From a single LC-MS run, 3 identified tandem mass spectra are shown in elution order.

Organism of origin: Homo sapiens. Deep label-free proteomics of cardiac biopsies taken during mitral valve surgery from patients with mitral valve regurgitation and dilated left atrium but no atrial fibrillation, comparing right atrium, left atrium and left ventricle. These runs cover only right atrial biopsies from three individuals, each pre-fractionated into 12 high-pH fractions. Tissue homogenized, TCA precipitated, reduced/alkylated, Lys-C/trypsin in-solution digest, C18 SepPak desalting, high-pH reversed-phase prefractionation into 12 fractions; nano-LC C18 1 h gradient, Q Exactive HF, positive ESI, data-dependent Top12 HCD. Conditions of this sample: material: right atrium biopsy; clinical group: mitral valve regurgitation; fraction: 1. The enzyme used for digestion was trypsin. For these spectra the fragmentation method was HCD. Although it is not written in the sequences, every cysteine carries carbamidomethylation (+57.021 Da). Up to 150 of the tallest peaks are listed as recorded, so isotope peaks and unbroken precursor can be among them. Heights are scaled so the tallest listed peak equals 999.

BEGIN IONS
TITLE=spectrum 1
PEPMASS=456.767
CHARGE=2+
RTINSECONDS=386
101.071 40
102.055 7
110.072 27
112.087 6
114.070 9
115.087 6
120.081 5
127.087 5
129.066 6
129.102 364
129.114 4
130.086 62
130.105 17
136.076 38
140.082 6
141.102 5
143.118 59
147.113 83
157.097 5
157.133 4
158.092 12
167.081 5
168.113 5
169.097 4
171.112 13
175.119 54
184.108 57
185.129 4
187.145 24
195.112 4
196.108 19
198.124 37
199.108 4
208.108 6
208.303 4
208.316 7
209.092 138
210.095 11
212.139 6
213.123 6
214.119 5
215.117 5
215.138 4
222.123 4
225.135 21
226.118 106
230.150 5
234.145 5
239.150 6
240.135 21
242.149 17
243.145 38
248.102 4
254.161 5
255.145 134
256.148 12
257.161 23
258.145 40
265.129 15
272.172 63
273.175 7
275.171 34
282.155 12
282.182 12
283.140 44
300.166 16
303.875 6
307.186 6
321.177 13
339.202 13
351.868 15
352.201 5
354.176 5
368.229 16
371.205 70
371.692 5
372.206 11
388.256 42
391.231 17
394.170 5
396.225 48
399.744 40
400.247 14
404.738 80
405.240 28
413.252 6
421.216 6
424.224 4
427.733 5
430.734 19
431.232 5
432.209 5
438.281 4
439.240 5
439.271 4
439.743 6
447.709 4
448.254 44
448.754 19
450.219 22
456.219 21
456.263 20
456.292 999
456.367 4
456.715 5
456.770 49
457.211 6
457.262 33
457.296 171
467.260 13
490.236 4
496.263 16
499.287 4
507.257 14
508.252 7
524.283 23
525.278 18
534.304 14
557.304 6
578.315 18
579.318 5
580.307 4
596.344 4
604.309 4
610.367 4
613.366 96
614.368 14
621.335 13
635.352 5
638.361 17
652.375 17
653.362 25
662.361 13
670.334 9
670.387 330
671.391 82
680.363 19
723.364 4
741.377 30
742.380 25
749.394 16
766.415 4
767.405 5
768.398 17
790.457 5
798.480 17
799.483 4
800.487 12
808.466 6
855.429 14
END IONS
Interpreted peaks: {"101.071": "Q immonium", "129.102": "y1-H2O", "130.086": "y1-NH3", "130.105": "y1-H2O M+1", "147.113": "y1", "225.135": "b2-H2O", "226.118": "b2-NH3", "242.149": "int QL", "243.145": "b2", "257.161": "y2-H2O", "258.145": "y2-NH3", "272.172": "a3", "273.175": "a3 M+1", "275.171": "y2", "282.155": "b3-H2O", "283.140": "b3-NH3", "300.166": "b3", "307.186": "y5++", "339.202": "int PQL", "388.256": "y3", "391.231": "y7-NH3++", "396.225": "int GPQL", "399.744": "y7++", "400.247": "y7++ M+1", "448.254": "precursor-NH3++", "448.754": "precursor-NH3++ M+1", "467.260": "int PQLQ", "499.287": "y4-NH3", "508.252": "b5-NH3", "525.278": "b5", "596.344": "y5-NH3", "610.367": "a6", "613.366": "y5", "614.368": "y5 M+1", "621.335": "b6-NH3", "638.361": "b6", "653.362": "y6-NH3", "670.387": "y6", "671.391": "y6 M+1", "749.394": "b7-NH3", "766.415": "b7", "798.480": "y7", "799.483": "y7 M+1"}
Interpretation: NKGPQLQK
Match confidence: 0.99
Probably co-isolated: GLYKESSK, charge 2, m/z 456.25; its peaks: b2 171.112, y2 234.145, y3 321.177, y4 450.219, y5 578.315, y6 741.377

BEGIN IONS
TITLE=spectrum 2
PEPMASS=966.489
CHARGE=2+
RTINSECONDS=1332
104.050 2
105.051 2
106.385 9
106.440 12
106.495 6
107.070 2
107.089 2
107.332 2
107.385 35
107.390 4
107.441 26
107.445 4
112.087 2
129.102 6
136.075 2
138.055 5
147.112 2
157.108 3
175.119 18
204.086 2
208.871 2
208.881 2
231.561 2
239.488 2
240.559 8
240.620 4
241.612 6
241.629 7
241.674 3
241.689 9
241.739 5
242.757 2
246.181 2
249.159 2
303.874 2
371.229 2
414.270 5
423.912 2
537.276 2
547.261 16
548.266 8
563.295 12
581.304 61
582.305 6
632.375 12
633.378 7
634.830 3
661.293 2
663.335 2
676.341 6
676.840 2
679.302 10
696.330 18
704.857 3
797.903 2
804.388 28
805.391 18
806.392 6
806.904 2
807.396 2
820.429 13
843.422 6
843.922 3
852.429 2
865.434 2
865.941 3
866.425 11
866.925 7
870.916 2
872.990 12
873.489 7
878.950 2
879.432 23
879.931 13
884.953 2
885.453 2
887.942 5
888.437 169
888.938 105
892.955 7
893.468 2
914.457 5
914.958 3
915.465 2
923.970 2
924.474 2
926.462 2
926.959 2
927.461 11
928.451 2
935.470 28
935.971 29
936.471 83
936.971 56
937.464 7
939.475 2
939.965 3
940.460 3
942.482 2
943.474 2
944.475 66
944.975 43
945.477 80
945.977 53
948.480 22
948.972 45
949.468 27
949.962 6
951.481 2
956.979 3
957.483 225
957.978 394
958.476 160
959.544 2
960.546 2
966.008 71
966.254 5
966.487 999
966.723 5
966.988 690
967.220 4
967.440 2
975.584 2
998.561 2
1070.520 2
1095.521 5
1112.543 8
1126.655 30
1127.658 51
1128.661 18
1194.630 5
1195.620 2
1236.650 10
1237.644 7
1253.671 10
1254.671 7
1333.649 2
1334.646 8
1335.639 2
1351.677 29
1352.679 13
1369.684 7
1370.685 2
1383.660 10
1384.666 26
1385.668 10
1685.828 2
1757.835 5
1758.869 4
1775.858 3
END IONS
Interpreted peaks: {"112.087": "R-NH3 immonium", "136.075": "Y immonium", "157.108": "y1-H2O", "175.119": "y1", "249.159": "a2", "563.295": "y5-H2O", "581.304": "y5", "582.305": "y5 M+1", "634.830": "y10++", "663.335": "y11++", "676.341": "b12++", "676.840": "b12++ M+1", "679.302": "y6-NH3", "696.330": "y6", "704.857": "y12-H2O++", "797.903": "b15++", "820.429": "b8", "852.429": "y7", "870.916": "b16-NH3++", "879.432": "b16++", "879.931": "b16++ M+1", "884.953": "y16++", "885.453": "y16++ M+1", "957.483": "precursor-H2O++", "957.978": "precursor-NH3++", "958.476": "precursor-NH3++ M+1", "966.487": "precursor++", "966.988": "precursor++ M+1", "1095.521": "y9-NH3", "1112.543": "y9", "1236.650": "b11", "1237.644": "b11 M+1", "1334.646": "b12-NH3", "1335.639": "b12-NH3 M+1", "1351.677": "b12", "1352.679": "b12 M+1"}
Interpretation: YLSAATGRPYRDTAAYR
Match confidence: 0.90

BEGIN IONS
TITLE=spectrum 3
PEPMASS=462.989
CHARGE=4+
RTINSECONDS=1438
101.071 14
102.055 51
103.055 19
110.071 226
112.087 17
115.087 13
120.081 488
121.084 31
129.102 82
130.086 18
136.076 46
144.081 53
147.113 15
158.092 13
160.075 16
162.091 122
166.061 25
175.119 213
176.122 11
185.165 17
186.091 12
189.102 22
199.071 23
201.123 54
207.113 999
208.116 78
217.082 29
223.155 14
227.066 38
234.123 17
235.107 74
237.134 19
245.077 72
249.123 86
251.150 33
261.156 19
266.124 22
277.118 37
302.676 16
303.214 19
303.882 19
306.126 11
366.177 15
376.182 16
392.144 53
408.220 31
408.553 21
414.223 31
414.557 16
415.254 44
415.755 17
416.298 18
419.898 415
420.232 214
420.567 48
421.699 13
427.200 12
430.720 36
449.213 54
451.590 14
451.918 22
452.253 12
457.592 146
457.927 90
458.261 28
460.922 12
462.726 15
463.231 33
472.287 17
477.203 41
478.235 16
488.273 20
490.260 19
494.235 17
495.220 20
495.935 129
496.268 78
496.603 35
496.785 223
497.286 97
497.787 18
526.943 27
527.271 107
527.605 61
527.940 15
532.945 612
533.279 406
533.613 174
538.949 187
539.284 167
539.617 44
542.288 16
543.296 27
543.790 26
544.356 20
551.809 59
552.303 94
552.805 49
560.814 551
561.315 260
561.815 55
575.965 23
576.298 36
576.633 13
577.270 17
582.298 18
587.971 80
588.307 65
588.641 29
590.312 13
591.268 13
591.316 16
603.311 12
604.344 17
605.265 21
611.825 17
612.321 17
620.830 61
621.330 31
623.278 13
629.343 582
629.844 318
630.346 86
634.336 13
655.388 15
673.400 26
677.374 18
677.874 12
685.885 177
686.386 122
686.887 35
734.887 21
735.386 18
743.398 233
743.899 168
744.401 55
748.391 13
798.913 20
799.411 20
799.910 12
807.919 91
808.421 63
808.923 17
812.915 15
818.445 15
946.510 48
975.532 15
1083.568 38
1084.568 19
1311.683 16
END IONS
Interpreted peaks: {"101.071": "Q immonium", "102.055": "E immonium", "110.071": "H immonium", "112.087": "R-NH3 immonium", "120.081": "F immonium", "121.084": "F immonium M+1", "136.076": "Y immonium", "158.092": "y1-NH3", "175.119": "y1", "176.122": "y1 M+1", "207.113": "a2", "208.116": "a2 M+1", "217.082": "int ED-CO", "223.155": "int IH-CO", "227.066": "int ED-H2O", "235.107": "b2", "245.077": "int ED", "249.123": "int FE-CO", "251.150": "int IH", "266.124": "int HQ", "277.118": "int FE", "303.214": "y2", "366.177": "int DIH", "392.144": "int FED", "415.254": "y6++", "415.755": "y6++ M+1", "416.298": "y3", "419.898": "y9+++", "420.232": "y9+++ M+1", "420.567": "y9+++ M+2", "449.213": "int YRE", "457.592": "y10+++", "457.927": "y10+++ M+1", "458.261": "y10+++ M+2", "488.273": "y7-NH3++", "494.235": "int DIHQ", "495.220": "int EDIH", "495.935": "y11+++", "496.268": "y11+++ M+1", "496.603": "y11+++ M+2", "496.785": "y7++", "497.286": "y7++ M+1", "497.787": "y7++ M+2", "538.949": "y12+++", "539.284": "y12+++ M+1", "539.617": "y12+++ M+2", "544.356": "y4", "551.809": "y8-H2O++", "552.303": "y8-NH3++", "552.805": "y8-NH3++ M+1", "560.814": "y8++", "561.315": "y8++ M+1", "561.815": "y8++ M+2", "577.270": "int QYRE", "587.971": "y13+++", "588.307": "y13+++ M+1", "588.641": "y13+++ M+2", "620.830": "y9-NH3++", "621.330": "y9-NH3++ M+1", "629.343": "y9++", "629.844": "y9++ M+1", "630.346": "y9++ M+2", "655.388": "y5-H2O", "673.400": "y5", "677.374": "y10-NH3++", "677.874": "y10-NH3++ M+1", "685.885": "y10++", "686.386": "y10++ M+1", "686.887": "y10++ M+2", "734.887": "y11-NH3++", "735.386": "y11-NH3++ M+1", "743.398": "y11++", "743.899": "y11++ M+1", "744.401": "y11++ M+2", "798.913": "y12-H2O++", "799.411": "y12-H2O++ M+1", "799.910": "y12-H2O++ M+2", "807.919": "y12++", "808.421": "y12++ M+1", "808.923": "y12++ M+2", "975.532": "y7-NH3"}
Interpretation: SFEDIHQYREQIKR
Match confidence: 0.99